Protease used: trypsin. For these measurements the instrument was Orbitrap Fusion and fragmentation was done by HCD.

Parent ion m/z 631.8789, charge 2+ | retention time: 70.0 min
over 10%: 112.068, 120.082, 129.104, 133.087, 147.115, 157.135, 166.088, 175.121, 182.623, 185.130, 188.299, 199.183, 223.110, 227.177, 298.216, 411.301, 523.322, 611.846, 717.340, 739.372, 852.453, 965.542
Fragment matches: y1 = 147.115; y7 = 739.372; y8 = 852.453; y9 = 965.542; b2 = 185.130; b3 = 298.216; b4 = 411.301; y1-H2O = 129.104; a2 = 157.135; internal LI-CO = 199.183; internal LI = 227.177
Potential peptides:
1. IALILGGVSYEK (fairly confident)
PTMs: none
Elemental formula: C59H99N13O17
Monoisotopic mass: 1261.7282 Da
Error: +11.9 ppm
Intensity explained: 61%
Backbone bonds with an ion: 5 of 11
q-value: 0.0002